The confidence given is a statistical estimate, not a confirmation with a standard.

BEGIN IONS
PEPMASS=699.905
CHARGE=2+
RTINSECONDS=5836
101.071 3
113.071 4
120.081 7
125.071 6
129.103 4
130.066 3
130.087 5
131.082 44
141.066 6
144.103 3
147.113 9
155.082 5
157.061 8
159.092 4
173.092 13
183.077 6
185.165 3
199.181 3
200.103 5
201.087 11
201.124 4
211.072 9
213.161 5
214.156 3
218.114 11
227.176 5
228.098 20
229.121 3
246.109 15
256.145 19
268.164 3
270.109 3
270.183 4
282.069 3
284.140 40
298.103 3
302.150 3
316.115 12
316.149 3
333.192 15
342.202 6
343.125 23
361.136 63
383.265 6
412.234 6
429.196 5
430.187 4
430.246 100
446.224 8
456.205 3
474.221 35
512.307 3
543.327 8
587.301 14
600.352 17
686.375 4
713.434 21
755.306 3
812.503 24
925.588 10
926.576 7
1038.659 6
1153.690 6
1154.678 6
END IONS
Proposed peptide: [Carbamidomethyl]-TSDLIVLGLPWK
Assignment confidence: 0.75
Annotation: 129.103 y1-H2O | 130.087 y1-NH3 | 131.082 a1 | 147.113 y1 | 159.092 imm. W | 185.165 int IV-CO | 199.181 int LI-CO | 213.161 int IV | 218.114 a2 | 227.176 int LI | 228.098 b2-H2O | 246.109 b2 | 256.145 int PW-CO | 268.164 int GLP | 270.183 int VLG | 284.140 int PW | 316.149 int SDL | 333.192 y2 | 342.202 int DLI | 343.125 b3-H2O | 361.136 b3 | 383.265 int IVLG | 412.234 y3-H2O | 430.246 y3 | 446.224 a4 | 456.205 b4-H2O | 474.221 b4 | 543.327 y4 | 587.301 b5 | 600.352 y5 | 686.375 b6 | 713.434 y6 | 812.503 y7 | 925.588 y8 | 1153.690 y10

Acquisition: Organisms in this study: Escherichia coli and Homo sapiens. Sample details: strain: HEK-293; material: cells; method: Q Exactive, data-dependent HCD, unlabeled. Digested with trypsin. The peptide ions were fragmented by HCD.